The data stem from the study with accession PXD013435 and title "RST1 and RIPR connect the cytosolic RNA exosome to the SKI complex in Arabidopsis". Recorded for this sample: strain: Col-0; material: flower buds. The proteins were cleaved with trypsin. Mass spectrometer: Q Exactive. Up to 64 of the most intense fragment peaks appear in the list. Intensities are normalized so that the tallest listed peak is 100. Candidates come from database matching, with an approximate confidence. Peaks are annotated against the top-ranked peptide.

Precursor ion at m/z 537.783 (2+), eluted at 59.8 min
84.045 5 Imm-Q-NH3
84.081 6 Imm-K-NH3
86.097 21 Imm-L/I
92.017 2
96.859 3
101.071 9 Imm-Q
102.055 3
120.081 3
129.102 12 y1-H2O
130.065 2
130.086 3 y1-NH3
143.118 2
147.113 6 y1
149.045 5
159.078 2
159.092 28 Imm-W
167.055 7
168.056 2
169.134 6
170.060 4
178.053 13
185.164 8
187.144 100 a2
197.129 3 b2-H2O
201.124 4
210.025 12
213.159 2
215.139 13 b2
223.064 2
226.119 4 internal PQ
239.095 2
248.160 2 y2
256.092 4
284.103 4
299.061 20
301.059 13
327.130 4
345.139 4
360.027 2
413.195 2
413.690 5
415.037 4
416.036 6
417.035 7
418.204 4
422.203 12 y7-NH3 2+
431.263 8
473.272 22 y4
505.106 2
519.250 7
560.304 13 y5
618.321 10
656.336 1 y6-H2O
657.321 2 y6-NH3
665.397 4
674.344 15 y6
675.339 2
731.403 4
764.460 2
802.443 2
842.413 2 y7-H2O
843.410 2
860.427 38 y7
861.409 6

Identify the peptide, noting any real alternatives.
TIWNSPQTK (high, 99%)

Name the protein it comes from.
NAD(P)H-quinone oxidoreductase subunit I, chloroplastic (ndhI, P56755), residues 157 to 165.

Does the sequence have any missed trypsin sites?
There are none.